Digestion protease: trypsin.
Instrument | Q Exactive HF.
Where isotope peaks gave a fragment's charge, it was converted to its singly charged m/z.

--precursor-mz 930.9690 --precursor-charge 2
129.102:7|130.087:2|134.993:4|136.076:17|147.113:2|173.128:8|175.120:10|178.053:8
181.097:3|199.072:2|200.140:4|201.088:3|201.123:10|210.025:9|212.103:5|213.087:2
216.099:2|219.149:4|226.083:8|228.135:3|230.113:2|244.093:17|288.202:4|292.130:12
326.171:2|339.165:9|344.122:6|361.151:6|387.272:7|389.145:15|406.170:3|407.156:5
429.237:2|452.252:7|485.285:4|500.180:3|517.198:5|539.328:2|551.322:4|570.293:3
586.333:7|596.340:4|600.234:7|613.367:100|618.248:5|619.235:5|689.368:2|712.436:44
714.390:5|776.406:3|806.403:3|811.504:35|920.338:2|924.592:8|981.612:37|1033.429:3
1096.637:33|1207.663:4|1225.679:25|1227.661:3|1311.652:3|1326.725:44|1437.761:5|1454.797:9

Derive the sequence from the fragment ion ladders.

Precursor: m/z 930.9690; charge: 2+; neutral mass: 1859.923 Da.

From a start of water plus a proton (19.018), the y ions read from the C-terminal end:
y1 175.120: +156.102 = R
y2 288.202: +113.082 = L/I
y3 387.272: +99.070 = V
y5 613.367: +226.095 = perhaps E + P (order unknown)
y6 712.436: +99.069 = V
y7 811.504: +99.068 = V
y8 924.592: +113.088 = L/I
y9 981.612: +57.020 = G
y10 1096.637: +115.025 = D
y11 1225.679: +129.042 = E
y12 1326.725: +101.046 = T
y13 1454.797: +128.072 = Q
Step from the last y ion to MH+: 406.13 = a gap, left open

b series read N-terminus first; origin at a proton (1.007):
b2 244.093: +243.086 = perhaps D + Q, or E + N, or G + W (order unknown)
b3 407.156: +163.063 = Y

From these steps alone: {243.086}YQTEDGLVV{226.095}VLR. Each L may be isoleucine.

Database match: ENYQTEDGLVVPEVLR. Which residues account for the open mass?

EN weighs 243.086, for the gap of 243.086.
PE weighs 226.095, for the gap of 226.095.
The peptide's calculated mass is 1859.927 Da.

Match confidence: almost certain
Matched peaks:
  613.367 y5
  712.436 y6
  1326.725 y12
  981.612 y9
  811.504 y7
  1096.637 y10
  1225.679 y11
  136.076 immonium Y
  244.093 b2
  389.145 b3-H2O
  292.130 int. YQ
  175.120 y1
  1454.797 y13
  924.592 y8
  226.083 b2-H2O
  387.272 y3
  1437.761 y13-NH3
  407.156 b3
  619.235 b5-NH3
  618.248 b5-H2O
  212.103 int. QT-H2O
  596.340 y5-NH3
  288.202 y2
  1207.663 y11-H2O
  406.170 int. NYQ
  230.113 int. QT
  326.171 int. VPE
  216.099 a2